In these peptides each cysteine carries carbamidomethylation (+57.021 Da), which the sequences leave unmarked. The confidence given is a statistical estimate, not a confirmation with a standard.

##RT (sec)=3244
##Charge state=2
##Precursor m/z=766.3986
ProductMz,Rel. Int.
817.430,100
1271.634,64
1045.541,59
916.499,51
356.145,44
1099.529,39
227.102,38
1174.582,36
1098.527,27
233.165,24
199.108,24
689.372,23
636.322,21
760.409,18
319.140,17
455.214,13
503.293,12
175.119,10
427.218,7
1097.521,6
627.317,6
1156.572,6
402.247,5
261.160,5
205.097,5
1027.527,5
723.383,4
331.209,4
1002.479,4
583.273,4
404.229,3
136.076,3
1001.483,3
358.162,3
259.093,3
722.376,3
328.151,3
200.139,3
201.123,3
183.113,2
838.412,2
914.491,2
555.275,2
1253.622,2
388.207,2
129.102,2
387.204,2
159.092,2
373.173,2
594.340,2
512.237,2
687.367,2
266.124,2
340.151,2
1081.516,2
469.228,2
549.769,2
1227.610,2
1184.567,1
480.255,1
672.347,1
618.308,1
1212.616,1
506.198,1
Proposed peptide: FLPEEVGAWTAGVR
Match probability: 0.99
Precursor error: -0.3 ppm | Share of listed intensity explained: 78% | Backbone bonds with an ion: 11 of 13 | Precursor neutral mass: 1530.783 Da
Assigned peaks: 817.430 -> y8 | 1271.634 -> y12 | 1045.541 -> y10 | 916.499 -> y9 | 356.145 -> int. PEE | 227.102 -> int. PE | 1174.582 -> y11 | 233.165 -> a2 | 199.108 -> int. PE-CO | 689.372 -> y6 | 636.322 -> y12²⁺ | 760.409 -> y7 | 455.214 -> int. PEEV | 503.293 -> y5 | 175.119 -> y1 | 627.317 -> y12-H2O²⁺ | 1156.572 -> y11-H2O | 402.247 -> y4 | 261.160 -> b2 | 1027.527 -> y10-H2O | 331.209 -> y3 | 583.273 -> int. PEEVGA | 358.162 -> int. EEV | 259.093 -> int. EE | 1253.622 -> y12-H2O | 159.092 -> Imm-W | 512.237 -> int. PEEVG | 340.151 -> int. EEV-H2O | 469.228 -> int. LPEE | 672.347 -> y6-NH3

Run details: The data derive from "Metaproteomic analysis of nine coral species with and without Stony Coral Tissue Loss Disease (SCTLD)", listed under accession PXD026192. Experimental condition: organism: Dichocoenia stokesii; material: coral nubbin (tissue with skeleton). Cleavage enzyme: trypsin. The spectra were recorded on Orbitrap Fusion Lumos.